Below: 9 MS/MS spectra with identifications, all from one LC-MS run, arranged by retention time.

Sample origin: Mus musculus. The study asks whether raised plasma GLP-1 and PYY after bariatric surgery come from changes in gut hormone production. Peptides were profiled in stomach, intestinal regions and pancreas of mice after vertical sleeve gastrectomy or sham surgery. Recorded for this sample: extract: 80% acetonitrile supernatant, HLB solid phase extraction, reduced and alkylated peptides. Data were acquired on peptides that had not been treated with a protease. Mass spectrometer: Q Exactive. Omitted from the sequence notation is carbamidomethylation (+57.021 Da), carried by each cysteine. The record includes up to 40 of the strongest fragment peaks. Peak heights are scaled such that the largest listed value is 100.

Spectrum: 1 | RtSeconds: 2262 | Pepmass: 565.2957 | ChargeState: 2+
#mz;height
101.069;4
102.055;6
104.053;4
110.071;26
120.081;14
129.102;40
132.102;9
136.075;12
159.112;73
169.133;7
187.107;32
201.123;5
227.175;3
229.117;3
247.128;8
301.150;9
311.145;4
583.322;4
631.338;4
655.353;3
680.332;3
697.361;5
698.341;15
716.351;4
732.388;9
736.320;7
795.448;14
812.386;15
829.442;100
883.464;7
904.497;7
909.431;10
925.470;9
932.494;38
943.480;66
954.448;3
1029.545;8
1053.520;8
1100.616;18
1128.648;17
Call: SVNPTRVEDL - very high, 99%
Ion assignments:
132.102: y1
247.128: y2
631.338: y5
732.388: y6
829.442: y7
943.480: y8
187.107: b2
301.150: b3
655.353: b6
883.464: b8
229.117: y2-H2O
925.470: y8-H2O
159.112: a2
583.322: internal PTRVE
698.341: internal PTRVED
102.055: E immonium

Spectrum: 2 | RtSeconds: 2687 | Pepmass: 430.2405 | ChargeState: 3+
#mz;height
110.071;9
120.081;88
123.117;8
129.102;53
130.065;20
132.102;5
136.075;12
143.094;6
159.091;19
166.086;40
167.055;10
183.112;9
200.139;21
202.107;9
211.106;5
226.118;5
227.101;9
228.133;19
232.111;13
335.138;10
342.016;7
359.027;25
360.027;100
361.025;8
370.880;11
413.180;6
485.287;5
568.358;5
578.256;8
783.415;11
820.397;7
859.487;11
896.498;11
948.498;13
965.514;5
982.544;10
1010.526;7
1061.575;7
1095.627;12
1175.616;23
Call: INLKNKPEWF - very high, 99%
Ion assignments:
166.086: y1
578.256: y4
820.397: y6
948.498: y7
1061.575: y8
1175.616: y9
228.133: b2
211.106: b2-NH3
200.139: a2
413.180: internal PEW
120.081: F immonium
159.091: W immonium

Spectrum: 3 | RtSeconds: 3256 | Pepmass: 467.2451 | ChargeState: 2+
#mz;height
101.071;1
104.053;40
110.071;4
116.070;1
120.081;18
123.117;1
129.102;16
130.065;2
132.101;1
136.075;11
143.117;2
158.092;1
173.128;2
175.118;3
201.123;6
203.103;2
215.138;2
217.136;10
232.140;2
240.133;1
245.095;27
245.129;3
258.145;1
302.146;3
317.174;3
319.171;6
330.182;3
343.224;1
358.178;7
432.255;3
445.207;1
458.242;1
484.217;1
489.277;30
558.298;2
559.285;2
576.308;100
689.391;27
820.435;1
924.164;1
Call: (ac)-AMISGLSGR - very high, 99%
Ion assignments:
175.118: y1
232.140: y2
319.171: y3
432.255: y4
489.277: y5
576.308: y6
689.391: y7
820.435: y8
245.095: b2
358.178: b3
445.207: b4
158.092: y1-NH3
302.146: y3-NH3
558.298: y6-H2O
559.285: y6-NH3
484.217: b5-H2O
330.182: a3
458.242: prec-H2O++
173.128: internal IS-CO
201.123: internal IS
217.136: internal MI-CO
240.133: internal ISG-H2O
245.129: internal MI
258.145: internal ISG
104.053: M immonium

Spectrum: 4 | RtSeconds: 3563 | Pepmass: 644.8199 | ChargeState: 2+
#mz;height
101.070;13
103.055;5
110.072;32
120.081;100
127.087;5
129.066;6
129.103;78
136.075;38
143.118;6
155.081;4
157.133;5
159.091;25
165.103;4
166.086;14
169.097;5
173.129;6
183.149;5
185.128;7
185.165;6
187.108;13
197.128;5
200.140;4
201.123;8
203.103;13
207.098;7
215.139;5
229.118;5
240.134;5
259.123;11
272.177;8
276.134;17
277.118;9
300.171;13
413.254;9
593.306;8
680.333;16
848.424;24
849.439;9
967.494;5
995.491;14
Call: DVQLHSPAFQF - high, 95%
Ion assignments:
166.086: y1
593.306: b5
680.333: b6
848.424: b8
995.491: b9
276.134: y2-H2O
277.118: y2-NH3
187.108: a2
967.494: a9
169.097: internal PA
101.070: Q immonium
110.072: H immonium
120.081: F immonium

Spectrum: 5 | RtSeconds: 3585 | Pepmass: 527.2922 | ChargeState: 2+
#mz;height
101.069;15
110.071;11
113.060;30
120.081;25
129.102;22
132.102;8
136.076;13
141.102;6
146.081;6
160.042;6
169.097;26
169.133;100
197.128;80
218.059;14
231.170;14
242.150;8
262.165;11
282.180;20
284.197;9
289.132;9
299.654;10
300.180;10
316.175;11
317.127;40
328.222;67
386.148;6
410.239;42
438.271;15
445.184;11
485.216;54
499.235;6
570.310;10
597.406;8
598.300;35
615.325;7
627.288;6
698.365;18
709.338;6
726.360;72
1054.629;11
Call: CGVPAIQPVL - very high, 99%
Ion assignments:
132.102: y1
231.170: y2
328.222: y3
218.059: b2
317.127: b3
485.216: b5
598.300: b6
726.360: b7
438.271: y4-H2O
709.338: b7-NH3
289.132: a3
570.310: a6
698.365: a7
282.180: internal PAI
410.239: internal PAIQ
101.069: Q immonium

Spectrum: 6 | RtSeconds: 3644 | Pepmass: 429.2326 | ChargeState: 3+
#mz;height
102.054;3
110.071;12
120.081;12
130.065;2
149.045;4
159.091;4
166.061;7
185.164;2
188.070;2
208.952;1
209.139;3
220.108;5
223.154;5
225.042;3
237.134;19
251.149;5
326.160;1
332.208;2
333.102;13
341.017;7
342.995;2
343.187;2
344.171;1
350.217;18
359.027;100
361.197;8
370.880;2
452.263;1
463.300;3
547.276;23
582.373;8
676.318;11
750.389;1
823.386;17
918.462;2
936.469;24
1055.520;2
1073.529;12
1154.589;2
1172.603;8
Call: IVHLFEWRW - very high, 99%
Ion assignments:
361.197: y2
547.276: y3
676.318: y4
823.386: y5
936.469: y6
1073.529: y7
1172.603: y8
350.217: b3
463.300: b4
343.187: y2-H2O
344.171: y2-NH3
918.462: y6-H2O
1055.520: y7-H2O
1154.589: y8-H2O
332.208: b3-H2O
185.164: a2
209.139: internal VH-CO
223.154: internal HL-CO
237.134: internal VH
251.149: internal HL
102.054: E immonium
110.071: H immonium
120.081: F immonium
159.091: W immonium

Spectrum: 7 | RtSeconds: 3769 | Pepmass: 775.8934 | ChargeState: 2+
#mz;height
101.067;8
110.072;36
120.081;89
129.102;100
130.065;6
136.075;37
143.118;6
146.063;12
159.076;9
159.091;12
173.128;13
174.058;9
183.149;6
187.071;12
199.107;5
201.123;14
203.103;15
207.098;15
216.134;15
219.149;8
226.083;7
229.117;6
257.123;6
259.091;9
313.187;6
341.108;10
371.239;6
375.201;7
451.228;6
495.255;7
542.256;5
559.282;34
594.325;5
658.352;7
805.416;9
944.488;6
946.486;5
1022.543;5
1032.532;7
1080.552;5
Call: EEIFNIFVPSKNGG - high, 90%
Ion assignments:
375.201: y4
559.282: y6
658.352: y7
805.416: y8
1032.532: y10
259.091: b2
542.256: y6-NH3
313.187: internal PSK
120.081: F immonium

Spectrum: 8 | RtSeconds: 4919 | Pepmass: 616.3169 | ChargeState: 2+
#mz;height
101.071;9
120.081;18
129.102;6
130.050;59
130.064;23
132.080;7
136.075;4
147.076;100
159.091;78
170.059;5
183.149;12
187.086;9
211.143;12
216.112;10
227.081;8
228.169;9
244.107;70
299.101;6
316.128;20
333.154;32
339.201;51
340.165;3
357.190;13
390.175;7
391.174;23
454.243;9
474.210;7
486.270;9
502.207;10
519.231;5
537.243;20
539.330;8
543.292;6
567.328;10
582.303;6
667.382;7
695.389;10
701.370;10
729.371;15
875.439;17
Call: WGLPLQFGWQ - very high, 99%
Ion assignments:
147.076: y1
333.154: y2
390.175: y3
537.243: y4
875.439: y7
244.107: b2
357.190: b3
454.243: b4
567.328: b5
695.389: b6
130.050: y1-NH3
316.128: y2-NH3
519.231: y4-H2O
216.112: a2
539.330: a5
183.149: internal LP-CO
211.143: internal LP
339.201: internal PLQ
391.174: internal FGW
486.270: internal PLQF
543.292: internal PLQFG
729.371: internal PLQFGW
101.071: Q immonium
120.081: F immonium
159.091: W immonium

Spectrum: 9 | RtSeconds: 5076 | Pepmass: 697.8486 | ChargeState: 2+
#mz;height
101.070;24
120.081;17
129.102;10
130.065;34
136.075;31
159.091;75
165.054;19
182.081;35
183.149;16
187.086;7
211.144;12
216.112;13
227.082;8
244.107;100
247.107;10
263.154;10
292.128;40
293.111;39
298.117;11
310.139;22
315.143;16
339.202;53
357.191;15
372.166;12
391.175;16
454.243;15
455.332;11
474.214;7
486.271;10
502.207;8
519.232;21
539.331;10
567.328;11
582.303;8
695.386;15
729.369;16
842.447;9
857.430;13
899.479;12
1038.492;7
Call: WGLPLQFGWQY - very high, 99%
Ion assignments:
182.081: y1
310.139: y2
1038.492: y8
244.107: b2
357.191: b3
454.243: b4
567.328: b5
695.386: b6
842.447: b7
899.479: b8
292.128: y2-H2O
293.111: y2-NH3
216.112: a2
539.331: a5
183.149: internal LP-CO
211.144: internal LP
315.143: internal WQ
339.202: internal PLQ
372.166: internal GWQ
391.175: internal FGW
486.271: internal PLQF
519.232: internal QFGW
729.369: internal PLQFGW
101.070: Q immonium
120.081: F immonium
136.075: Y immonium
159.091: W immonium